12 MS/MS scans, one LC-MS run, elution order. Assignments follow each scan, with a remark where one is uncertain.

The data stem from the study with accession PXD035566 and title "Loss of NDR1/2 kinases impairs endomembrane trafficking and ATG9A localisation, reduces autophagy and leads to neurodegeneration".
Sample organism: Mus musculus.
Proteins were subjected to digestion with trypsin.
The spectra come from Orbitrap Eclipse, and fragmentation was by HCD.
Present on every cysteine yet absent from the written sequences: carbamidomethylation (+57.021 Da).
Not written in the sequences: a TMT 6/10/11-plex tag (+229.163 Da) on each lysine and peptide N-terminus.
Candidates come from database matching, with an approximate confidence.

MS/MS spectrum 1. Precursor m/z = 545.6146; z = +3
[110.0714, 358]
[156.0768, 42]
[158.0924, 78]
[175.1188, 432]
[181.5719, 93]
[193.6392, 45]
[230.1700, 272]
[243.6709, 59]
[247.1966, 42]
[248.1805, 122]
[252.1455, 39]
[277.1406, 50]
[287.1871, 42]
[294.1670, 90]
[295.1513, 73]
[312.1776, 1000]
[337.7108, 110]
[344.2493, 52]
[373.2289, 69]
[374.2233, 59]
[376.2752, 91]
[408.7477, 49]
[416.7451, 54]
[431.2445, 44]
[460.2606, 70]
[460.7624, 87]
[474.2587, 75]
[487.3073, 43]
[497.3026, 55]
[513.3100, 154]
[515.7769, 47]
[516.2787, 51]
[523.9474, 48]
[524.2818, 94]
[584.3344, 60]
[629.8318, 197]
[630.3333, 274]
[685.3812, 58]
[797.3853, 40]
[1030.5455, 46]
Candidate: RQSTASSM(ox)LDHR selected as M+1
Confidence: 0.75
Explained peaks: imm. H at 110.0714 | y1-17 at 158.0924 | y1 at 175.1188 | b1^2 at 193.6392 | tag ion at 230.1700 | y2-18 at 294.1670 | y2-17 at 295.1513 | y2 at 312.1776 | b7^2 at 474.2587 | b2-17 at 497.3026 | parent-64^3 at 523.9474 | parent-64^3 M+1 at 524.2818 | b3-17 at 584.3344 | b4-17 at 685.3812 | y7-64 at 797.3853 | b8-64 at 1030.5455

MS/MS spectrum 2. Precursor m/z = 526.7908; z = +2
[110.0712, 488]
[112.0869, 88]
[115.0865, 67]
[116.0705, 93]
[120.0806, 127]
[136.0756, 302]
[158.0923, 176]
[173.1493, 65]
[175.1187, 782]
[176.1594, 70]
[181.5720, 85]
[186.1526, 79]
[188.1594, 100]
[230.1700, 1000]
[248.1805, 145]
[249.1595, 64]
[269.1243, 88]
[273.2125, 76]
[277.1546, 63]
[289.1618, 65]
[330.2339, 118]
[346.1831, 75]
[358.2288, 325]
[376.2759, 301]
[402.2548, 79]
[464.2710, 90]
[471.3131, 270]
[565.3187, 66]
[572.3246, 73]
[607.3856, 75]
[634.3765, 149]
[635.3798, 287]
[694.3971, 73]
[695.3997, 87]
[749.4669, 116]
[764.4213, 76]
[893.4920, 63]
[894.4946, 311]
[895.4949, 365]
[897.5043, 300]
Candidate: FSIEGNR selected as M+1
Confidence: 0.55
Other possibilities: SFLGENR selected as M+1 (0.40)
More than one peptide fits the precursor and some of the fragments.
Explained peaks (top candidate): imm. R-17 at 112.0869 | imm. F at 120.0806 | y1-17 at 158.0923 | y1 at 175.1187 | tag ion at 230.1700 | y2 at 289.1618 | y3 at 346.1831 | b2 at 464.2710

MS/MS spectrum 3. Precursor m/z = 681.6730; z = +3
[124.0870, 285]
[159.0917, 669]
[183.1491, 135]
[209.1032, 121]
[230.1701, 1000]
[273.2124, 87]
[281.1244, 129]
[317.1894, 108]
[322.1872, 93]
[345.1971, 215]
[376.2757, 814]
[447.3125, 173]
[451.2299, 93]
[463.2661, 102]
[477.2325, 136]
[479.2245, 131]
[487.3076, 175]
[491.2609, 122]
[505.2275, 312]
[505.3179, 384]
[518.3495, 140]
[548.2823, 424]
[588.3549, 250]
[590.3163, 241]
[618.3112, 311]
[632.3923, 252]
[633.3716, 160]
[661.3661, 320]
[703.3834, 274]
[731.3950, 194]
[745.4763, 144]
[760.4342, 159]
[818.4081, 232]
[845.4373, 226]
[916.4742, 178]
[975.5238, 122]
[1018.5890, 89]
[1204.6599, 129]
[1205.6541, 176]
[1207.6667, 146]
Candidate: SSSGLATYSPPM(ox)GAVSER selected as M+1
Confidence: 0.25
Other possibilities: DLCCFLDDDRQK (0.05)
More than one peptide fits the precursor and some of the fragments.
Explained peaks (top candidate): tag ion at 230.1701 | a3 at 463.2661 | b3 at 491.2609 | b4 at 548.2823 | y6 at 618.3112 | b5 at 661.3661

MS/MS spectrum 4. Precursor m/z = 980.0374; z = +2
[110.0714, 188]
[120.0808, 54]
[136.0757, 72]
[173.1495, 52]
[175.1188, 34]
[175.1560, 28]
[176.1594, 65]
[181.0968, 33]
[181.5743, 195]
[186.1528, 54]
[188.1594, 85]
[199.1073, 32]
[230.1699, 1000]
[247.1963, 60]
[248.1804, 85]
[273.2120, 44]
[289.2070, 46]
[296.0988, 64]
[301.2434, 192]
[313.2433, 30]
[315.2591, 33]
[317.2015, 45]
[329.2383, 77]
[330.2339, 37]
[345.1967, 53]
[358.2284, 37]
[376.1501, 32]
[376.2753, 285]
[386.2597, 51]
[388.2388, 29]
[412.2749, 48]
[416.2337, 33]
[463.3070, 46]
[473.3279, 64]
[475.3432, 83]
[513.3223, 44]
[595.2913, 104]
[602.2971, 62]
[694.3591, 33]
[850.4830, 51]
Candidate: VM(ox)TPTVYAPYDVK selected as M+1
Confidence: 0.40
Other possibilities: DAGEGGLSLAIEGPSK (0.10)
More than one peptide fits the precursor and some of the fragments.
Explained peaks (top candidate): imm. Y at 136.0757 | tag ion at 230.1699 | a1 at 301.2434 | b1 at 329.2383 | PYD internal at 376.1501 | y1 at 376.2753 | b2-64 at 412.2749 | y2 at 475.3432 | b3-64 at 513.3223 | y5 at 850.4830

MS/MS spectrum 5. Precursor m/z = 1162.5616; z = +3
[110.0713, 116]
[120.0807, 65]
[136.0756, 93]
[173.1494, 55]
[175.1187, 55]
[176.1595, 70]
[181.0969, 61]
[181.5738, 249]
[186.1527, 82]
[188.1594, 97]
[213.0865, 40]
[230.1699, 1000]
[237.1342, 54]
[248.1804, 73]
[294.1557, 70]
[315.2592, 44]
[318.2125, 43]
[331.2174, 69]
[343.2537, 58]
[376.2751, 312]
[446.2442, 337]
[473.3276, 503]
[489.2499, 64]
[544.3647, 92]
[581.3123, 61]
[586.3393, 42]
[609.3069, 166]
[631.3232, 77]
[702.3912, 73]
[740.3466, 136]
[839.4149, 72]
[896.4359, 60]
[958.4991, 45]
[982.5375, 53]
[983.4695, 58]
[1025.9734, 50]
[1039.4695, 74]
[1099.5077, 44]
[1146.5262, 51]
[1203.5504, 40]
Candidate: TDYMVGSYGPRAEEYEFLTPM(ox)EEAPK selected as M+1
Confidence: 0.98
Source protein: Rho GDP-dissociation inhibitor 1 (Arhgdia, Q99PT1)
Position in protein: 142-167
Protein's organism: Mus musculus
Explained peaks: imm. F at 120.0807 | imm. Y at 136.0756 | tag ion at 230.1699 | b1 at 331.2174 | y1 at 376.2751 | b2 at 446.2442 | y2 at 473.3276 | y3 at 544.3647 | a3 at 581.3123 | b3 at 609.3069 | b4 at 740.3466 | b5 at 839.4149 | b6 at 896.4359 | y7-64 at 982.5375 | b7 at 983.4695 | b16^2 at 1039.4695 | b8 at 1146.5262 | b9 at 1203.5504

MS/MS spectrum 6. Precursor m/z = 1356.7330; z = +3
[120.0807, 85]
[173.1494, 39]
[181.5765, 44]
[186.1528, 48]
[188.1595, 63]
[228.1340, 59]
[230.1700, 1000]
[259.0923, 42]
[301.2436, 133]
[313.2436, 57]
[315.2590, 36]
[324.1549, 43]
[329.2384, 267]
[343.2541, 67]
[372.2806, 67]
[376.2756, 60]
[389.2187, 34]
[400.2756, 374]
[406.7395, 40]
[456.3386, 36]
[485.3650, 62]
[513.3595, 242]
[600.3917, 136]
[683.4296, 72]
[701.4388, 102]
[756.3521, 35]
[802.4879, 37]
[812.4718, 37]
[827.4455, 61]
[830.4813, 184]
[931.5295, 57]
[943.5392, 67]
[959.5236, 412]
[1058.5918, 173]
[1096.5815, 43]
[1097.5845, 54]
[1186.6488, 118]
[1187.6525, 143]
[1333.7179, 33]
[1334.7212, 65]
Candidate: VAISTEEVQFLIPPESQAEKPEAGDKPAAAEQ selected as M+1
Confidence: 0.90
Source protein: Coiled-coil domain-containing protein 32 (Ccdc32, Q8BS39)
Position in protein: 148-179
Protein's organism: Mus musculus
Explained peaks: imm. F at 120.0807 | VQ internal at 228.1340 | tag ion at 230.1700 | y2-17 at 259.0923 | a1 at 301.2436 | PPE internal at 324.1549 | b1 at 329.2384 | a2 at 372.2806 | QFL internal at 389.2187 | b2 at 400.2756 | a3 at 485.3650 | b3 at 513.3595 | b4 at 600.3917 | b5-18 at 683.4296 | b5 at 701.4388 | a6 at 802.4879 | b6-18 at 812.4718 | PEAGDK internal at 827.4455 | b6 at 830.4813 | a7 at 931.5295 | y7 at 943.5392 | b7 at 959.5236 | b8 at 1058.5918 | y9-18 at 1097.5845 | b9 at 1186.6488 | b9 M+1 at 1187.6525 | b10 at 1333.7179 | b10 M+1 at 1334.7212

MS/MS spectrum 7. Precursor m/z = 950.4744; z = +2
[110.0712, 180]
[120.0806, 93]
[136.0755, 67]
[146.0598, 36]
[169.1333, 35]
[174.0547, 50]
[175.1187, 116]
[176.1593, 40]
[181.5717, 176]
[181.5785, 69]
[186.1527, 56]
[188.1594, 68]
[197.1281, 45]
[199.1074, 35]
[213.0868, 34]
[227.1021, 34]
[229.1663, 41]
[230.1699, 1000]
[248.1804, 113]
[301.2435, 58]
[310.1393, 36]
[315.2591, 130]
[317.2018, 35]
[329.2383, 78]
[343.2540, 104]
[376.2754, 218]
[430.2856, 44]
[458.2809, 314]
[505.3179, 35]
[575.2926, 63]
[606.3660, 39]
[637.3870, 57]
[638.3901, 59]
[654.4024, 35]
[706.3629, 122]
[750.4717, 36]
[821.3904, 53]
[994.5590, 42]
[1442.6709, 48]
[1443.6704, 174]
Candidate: IDPVYFDDNW(kyn)LNR
Confidence: 0.85
Error: -1.2 ppm
Source protein: Protein Hook homolog 3 (Hook3, Q8BUK6)
Position in protein: 48-60
Protein's organism: Mus musculus
Explained peaks: imm. F at 120.0806 | imm. Y at 136.0755 | y1 at 175.1187 | tag ion at 230.1699 | a1 at 315.2591 | b1 at 343.2540 | a2 at 430.2856 | b2 at 458.2809 | y4-17 at 575.2926 | b4 at 654.4024 | y5 at 706.3629 | y6 at 821.3904 | y11 at 1442.6709

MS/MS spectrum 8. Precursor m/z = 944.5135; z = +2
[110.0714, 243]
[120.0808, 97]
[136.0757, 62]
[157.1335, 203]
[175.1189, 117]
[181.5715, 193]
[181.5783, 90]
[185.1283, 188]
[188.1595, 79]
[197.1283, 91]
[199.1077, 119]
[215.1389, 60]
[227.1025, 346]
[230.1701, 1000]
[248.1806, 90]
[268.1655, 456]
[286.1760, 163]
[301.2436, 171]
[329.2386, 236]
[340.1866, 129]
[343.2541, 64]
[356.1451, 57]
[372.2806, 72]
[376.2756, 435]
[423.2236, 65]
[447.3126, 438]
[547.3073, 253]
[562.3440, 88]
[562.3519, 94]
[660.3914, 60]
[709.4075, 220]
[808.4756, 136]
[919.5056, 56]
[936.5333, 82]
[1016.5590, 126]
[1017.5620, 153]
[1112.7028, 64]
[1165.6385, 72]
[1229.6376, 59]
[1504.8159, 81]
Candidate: VW(diox)IPDPEEVWK
Confidence: 0.90
Error: -3.1 ppm
Explained peaks: tag ion at 230.1701 | a1 at 301.2436 | b1 at 329.2386 | PEE internal at 356.1451 | y1 at 376.2756 | IPDP internal at 423.2236 | b2 at 547.3073 | y2 at 562.3519 | b3 at 660.3914 | y5 at 919.5056 | y6 at 1016.5590 | y6 M+1 at 1017.5620

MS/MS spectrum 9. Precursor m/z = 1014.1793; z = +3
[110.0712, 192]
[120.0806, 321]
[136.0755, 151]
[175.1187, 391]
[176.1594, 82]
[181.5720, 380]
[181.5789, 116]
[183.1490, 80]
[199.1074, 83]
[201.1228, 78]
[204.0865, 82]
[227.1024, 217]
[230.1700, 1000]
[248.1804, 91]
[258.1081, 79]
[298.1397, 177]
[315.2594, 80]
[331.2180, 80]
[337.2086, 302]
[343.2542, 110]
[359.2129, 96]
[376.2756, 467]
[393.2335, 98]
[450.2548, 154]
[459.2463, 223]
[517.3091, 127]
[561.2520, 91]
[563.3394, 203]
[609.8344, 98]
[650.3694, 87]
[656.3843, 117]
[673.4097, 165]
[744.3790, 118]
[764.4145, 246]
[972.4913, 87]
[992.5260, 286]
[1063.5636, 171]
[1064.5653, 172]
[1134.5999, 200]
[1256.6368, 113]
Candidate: YGISNLDAAIEGASDDMTVVDAASLRR selected as M+1
Confidence: 0.90
Source protein: Mitochondrial fission factor (Mff, Q6PCP5)
Position in protein: 221-247
Protein's organism: Mus musculus
Explained peaks: imm. Y at 136.0755 | y1 at 175.1187 | tag ion at 230.1700 | DAA internal at 258.1081 | y2 at 331.2180 | y6^2 at 337.2086 | b1 at 393.2335 | b2 at 450.2548 | b3 at 563.3394 | y11^2 at 609.8344 | b4 at 650.3694 | y6-17 at 656.3843 | y6 at 673.4097 | b5 at 764.4145 | b7 at 992.5260 | b8 at 1063.5636 | b8 M+1 at 1064.5653 | b9 at 1134.5999

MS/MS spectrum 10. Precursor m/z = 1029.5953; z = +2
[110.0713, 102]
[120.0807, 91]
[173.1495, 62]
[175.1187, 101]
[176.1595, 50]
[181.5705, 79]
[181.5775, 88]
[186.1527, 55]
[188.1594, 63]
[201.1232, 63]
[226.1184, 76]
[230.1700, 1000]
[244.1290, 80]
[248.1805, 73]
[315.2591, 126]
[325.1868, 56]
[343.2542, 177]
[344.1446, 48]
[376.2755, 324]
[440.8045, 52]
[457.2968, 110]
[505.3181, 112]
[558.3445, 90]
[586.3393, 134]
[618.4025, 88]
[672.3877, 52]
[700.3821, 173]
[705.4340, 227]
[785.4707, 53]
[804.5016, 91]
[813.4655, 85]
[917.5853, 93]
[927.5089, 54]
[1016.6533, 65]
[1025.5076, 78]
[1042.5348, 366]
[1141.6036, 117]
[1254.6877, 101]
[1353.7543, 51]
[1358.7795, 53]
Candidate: LNQ(deam)NLNDVLVSLEK
Confidence: 0.95
Error: -0.7 ppm
Source protein: Myc box-dependent-interacting protein 1 (Bin1, O08539)
Position in protein: 259-272
Protein's organism: Mus musculus
Explained peaks: SL internal at 201.1232 | tag ion at 230.1700 | a1 at 315.2591 | b1 at 343.2542 | y1 at 376.2755 | b2 at 457.2968 | y2 at 505.3181 | a3 at 558.3445 | b3 at 586.3393 | y3 at 618.4025 | a4 at 672.3877 | b4 at 700.3821 | y4 at 705.4340 | a5 at 785.4707 | y5 at 804.5016 | b5 at 813.4655 | y6 at 917.5853 | b6 at 927.5089 | y7 at 1016.6533 | b7-17 at 1025.5076 | b7 at 1042.5348 | b8 at 1141.6036 | b9 at 1254.6877 | b10 at 1353.7543

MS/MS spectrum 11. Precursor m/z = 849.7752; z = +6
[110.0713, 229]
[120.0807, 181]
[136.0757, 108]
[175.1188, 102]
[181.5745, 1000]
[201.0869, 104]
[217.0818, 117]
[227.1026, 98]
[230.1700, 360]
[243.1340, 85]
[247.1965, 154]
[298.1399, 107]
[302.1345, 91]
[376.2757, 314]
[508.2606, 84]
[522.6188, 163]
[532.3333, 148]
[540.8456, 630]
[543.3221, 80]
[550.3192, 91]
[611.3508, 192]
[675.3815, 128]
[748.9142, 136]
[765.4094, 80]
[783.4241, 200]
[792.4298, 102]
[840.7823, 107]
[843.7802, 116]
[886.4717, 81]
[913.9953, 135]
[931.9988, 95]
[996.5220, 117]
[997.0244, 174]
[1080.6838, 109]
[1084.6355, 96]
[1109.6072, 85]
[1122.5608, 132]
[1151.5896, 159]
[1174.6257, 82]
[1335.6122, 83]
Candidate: YDRLPPIHQFSIESDTDLSETAELIEEYEVFDPTRPRPK selected as M+2
Confidence: 0.90
Source protein: Adenylate kinase isoenzyme 5 (Ak5, Q920P5)
Position in protein: 95-133
Protein's organism: Mus musculus
Explained peaks: imm. H at 110.0713 | imm. F at 120.0807 | imm. Y at 136.0757 | AE internal at 201.0869 | ES internal at 217.0818 | tag ion at 230.1700 | IE internal at 243.1340 | ETA internal at 302.1345 | y1 at 376.2757 | b2 at 508.2606 | y7-17^2 at 532.3333 | y7^2 at 540.8456 | b8^2 at 611.3508 | b9^2 at 675.3815 | b10^2 at 748.9142 | b11-18^2 at 783.4241 | b11^2 at 792.4298 | y13^2 at 931.9988 | y14^2 at 996.5220 | y14^2 M+1 at 997.0244 | y7 at 1080.6838 | b7 at 1084.6355 | y16^2 at 1109.6072 | b17^2 at 1122.5608

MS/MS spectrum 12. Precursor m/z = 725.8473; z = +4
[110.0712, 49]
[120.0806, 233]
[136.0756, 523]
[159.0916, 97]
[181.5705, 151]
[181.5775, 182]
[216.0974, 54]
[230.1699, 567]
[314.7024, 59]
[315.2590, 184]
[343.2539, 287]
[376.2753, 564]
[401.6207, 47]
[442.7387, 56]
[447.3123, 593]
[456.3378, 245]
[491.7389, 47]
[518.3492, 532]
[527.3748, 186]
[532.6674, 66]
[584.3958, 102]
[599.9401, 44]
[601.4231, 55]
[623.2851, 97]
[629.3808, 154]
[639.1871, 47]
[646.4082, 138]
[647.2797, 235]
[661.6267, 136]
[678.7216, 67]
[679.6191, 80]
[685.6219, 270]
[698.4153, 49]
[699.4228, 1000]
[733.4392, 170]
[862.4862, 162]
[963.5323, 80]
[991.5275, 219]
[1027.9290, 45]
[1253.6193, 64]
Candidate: ILAGDYEFDSPYWDDISQAAK + a calcium ion in place of two protons (+37.947 Da) (site open)
Confidence: 0.90
Source protein: CaM kinase-like vesicle-associated protein (Camkv, Q3UHL1)
Position in protein: 240-260
Protein's organism: Mus musculus
Explained peaks: imm. F at 120.0806 | imm. Y at 136.0756 | imm. W at 159.0916 | SQ internal at 216.0974 | tag ion at 230.1699 | a1 at 315.2590 | b1 at 343.2539 | y1 at 376.2753 | y2 at 447.3123 | b2 at 456.3378 | y3 at 518.3492 | b3 at 527.3748 | b4 at 584.3958 | y4-17 at 629.3808 | y4 at 646.4082 | b5 at 699.4228 | y5 at 733.4392 | b6 at 862.4862 | a7 at 963.5323 | b7 at 991.5275 | b9 at 1253.6193